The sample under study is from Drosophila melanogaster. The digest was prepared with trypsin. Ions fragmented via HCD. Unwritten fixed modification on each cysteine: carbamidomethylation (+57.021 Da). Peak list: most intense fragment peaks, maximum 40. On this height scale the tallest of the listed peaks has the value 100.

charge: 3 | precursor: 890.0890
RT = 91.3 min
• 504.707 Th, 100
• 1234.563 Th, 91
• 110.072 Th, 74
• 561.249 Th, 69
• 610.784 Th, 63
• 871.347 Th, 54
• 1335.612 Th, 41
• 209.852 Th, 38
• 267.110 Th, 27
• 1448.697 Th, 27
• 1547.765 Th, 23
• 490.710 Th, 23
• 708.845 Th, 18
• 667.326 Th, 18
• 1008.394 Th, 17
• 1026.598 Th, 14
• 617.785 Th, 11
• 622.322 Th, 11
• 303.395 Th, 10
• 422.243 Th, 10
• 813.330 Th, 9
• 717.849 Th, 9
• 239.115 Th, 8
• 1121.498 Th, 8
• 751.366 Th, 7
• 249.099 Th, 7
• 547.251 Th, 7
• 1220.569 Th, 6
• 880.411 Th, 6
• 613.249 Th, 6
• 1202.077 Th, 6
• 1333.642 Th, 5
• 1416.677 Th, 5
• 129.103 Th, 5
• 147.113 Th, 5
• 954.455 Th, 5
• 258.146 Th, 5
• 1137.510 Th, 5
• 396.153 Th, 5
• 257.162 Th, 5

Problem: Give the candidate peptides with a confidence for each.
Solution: HEETSTADHIVLTPEQEEAEFQK (prob. 99%)

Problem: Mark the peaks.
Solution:
| m/z | ion |
|---|---|
| 110.07 | H immonium |
| 129.10 | y1-H2O |
| 147.11 | y1 |
| 239.12 | a2 |
| 257.16 | y2-H2O |
| 258.15 | y2-NH3 |
| 267.11 | b2 |
| 396.15 | b3 |
| 422.24 | y3 |
| 504.71 | b9^2 |
| 561.25 | b10^2 |
| 610.78 | b11^2 |
| 613.25 | int PEQEE |
| 617.79 | y10^2 |
| 622.32 | y5 |
| 667.33 | b12^2 |
| 708.85 | b13-H2O^2 |
| 717.85 | b13^2 |
| 751.37 | y6 |
| 871.35 | b8 |
| 880.41 | y7 |
| 1121.50 | b10 |
| 1137.51 | y9 |
| 1220.57 | b11 |
| 1234.56 | y10 |
| 1333.64 | b12 |
| 1335.61 | y11 |
| 1416.68 | b13-H2O |
| 1448.70 | y12 |
| 1547.77 | y13 |

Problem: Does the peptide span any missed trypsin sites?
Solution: No, none.